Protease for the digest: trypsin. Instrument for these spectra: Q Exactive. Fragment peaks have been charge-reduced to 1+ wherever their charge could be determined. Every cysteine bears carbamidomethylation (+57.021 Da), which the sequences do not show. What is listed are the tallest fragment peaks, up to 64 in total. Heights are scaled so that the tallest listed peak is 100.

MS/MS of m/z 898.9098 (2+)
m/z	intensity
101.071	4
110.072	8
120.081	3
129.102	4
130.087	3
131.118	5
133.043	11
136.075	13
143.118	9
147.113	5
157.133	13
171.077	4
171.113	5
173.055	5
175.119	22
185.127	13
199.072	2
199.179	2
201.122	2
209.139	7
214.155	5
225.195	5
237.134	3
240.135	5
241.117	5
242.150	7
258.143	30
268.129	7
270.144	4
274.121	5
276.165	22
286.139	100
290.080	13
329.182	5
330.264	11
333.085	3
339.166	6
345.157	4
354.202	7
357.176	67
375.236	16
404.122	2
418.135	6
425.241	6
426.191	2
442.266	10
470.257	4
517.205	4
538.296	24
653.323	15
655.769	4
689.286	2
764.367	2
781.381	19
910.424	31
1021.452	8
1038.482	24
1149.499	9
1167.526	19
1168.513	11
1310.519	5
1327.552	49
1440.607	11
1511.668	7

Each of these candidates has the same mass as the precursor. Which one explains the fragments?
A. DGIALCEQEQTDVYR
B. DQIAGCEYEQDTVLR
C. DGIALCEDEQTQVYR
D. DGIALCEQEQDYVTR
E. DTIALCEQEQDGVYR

Answer: D

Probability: 99%
Peaks accounted for: 101.07 imm(Q), 133.04 imm(C(cam)), 136.08 imm(Y), 143.12 internal GI-CO, 157.13 internal IA-CO, 171.11 internal GI, 173.06 b_2, 175.12 y_1, 185.13 internal IA, 201.12 internal VT, 242.15 internal GIA, 258.14 a_3, 268.13 b_3-H2O, 274.12 internal LC, 276.17 y_2, 286.14 b_3, 290.08 internal CE, 329.18 a_4, 339.17 b_4-H2O, 345.16 internal ALC, 357.18 b_4, 375.24 y_3, 418.14 internal CEQ, 442.27 a_5, 470.26 b_5, 538.30 y_4, 653.32 y_5, 655.77 y_10-NH3 2+, 781.38 y_6, 910.42 y_7, 1021.45 y_8-NH3, 1038.48 y_8, 1167.53 y_9, 1310.52 y_10-NH3, 1327.55 y_10, 1511.67 y_12